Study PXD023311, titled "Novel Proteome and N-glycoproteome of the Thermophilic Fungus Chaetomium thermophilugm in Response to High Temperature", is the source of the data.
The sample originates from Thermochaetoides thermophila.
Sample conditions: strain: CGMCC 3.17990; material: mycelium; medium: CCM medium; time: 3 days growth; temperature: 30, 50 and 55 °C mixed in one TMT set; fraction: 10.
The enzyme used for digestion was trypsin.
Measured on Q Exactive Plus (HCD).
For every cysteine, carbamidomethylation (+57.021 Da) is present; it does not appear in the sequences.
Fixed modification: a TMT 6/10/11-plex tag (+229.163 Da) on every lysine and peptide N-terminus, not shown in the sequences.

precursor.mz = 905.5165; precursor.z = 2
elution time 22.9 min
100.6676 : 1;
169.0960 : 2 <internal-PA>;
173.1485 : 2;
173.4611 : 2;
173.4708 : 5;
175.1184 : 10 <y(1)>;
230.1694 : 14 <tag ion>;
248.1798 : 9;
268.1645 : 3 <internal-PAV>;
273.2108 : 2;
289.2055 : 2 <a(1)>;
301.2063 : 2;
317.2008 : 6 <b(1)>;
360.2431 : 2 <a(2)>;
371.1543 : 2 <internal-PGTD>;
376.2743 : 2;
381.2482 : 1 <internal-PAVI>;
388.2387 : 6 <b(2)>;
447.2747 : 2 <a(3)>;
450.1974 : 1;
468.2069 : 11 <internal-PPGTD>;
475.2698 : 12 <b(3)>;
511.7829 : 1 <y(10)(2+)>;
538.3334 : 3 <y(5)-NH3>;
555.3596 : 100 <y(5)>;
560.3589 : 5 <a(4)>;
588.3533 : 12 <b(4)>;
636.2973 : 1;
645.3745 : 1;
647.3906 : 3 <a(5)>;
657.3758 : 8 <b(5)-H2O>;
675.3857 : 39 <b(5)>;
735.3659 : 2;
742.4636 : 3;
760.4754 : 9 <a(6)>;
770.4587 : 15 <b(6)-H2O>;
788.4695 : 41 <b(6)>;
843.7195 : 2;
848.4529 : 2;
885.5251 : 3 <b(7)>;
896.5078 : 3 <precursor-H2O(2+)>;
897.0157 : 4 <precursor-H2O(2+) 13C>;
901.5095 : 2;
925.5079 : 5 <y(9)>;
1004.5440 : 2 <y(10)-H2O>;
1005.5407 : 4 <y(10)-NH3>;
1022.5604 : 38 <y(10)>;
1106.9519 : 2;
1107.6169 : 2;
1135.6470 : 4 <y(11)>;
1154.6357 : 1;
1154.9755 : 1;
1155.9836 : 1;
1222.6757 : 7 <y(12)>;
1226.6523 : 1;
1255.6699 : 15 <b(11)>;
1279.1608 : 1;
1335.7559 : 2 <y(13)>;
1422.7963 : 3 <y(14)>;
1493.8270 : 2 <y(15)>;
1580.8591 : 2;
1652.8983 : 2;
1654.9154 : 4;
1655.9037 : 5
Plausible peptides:
1) SASLSLPPGTDPAVIR, very high, 99%
Modifications: only the fixed ones | Chemical formula: C77[13C]4H137N20[15N]O25 | Theoretical neutral mass: 1809.0199 Da | Mass error: -0.8 ppm | Share of listed intensity explained: 86% | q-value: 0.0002 | Precursor neutral mass: 1809.018 Da | Residues the ladder does not order: P8-D11, P12-I15